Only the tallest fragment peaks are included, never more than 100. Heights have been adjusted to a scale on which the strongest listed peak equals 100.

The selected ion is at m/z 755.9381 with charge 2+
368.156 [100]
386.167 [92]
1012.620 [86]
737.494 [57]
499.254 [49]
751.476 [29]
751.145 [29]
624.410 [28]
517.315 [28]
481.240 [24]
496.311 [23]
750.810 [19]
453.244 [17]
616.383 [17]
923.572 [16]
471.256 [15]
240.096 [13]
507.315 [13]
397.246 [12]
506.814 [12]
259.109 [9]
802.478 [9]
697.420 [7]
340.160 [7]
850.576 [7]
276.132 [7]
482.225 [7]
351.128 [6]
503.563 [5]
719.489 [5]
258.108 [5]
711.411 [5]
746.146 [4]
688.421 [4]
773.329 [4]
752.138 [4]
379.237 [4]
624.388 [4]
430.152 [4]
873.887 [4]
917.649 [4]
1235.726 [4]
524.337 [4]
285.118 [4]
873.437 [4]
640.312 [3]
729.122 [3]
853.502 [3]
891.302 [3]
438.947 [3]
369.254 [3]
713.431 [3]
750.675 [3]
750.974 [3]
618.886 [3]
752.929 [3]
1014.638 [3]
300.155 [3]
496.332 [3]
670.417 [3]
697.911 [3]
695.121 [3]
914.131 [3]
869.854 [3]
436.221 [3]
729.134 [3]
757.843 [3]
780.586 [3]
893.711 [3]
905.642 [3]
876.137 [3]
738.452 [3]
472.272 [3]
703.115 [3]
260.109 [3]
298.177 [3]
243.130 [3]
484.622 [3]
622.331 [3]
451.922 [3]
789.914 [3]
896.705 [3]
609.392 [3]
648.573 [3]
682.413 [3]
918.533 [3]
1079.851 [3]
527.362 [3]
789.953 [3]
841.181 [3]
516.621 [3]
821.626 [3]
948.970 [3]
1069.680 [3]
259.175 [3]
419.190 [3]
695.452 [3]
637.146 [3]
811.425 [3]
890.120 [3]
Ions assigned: 276.132 = y2, 517.315 = y4, 616.383 = y5, 802.478 = y7, 1012.620 = y9, 506.814 = y9 2+, 258.108 = b2, 386.167 = b3, 499.254 = b4, 1235.726 = b11, 711.411 = b12 2+, 682.413 = y12-H2O 2+, 240.096 = b2-H2O, 368.156 = b3-H2O, 481.240 = b4-H2O, 482.225 = b4-NH3, 471.256 = a4, 298.177 = PLS internal, 397.246 = PLSV internal, 496.311 = PLSVV internal, 624.410 = PLSVVK internal, 507.315 = y9 2+ 13C
Ranked matches: {"EQQIPLSVVKLWA": 0.99}
PTMs: none
Monoisotopic mass: 1509.8555 Da
Explained intensity: 57%
Cleavages seen: 8 of 12
Protein: Voltage-dependent calcium channel subunit alpha-2/delta-3 (Cacna2d3, Q9Z1L5)
Position in protein: 34-46
Organism: Mus musculus

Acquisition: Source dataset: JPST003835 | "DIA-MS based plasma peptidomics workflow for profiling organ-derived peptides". The sample is from Mus musculus. Recorded for this sample: material: cerebellum; extract: endogenous peptide extract. The samples were not digested with a protease. The instrument was timsTOF HT.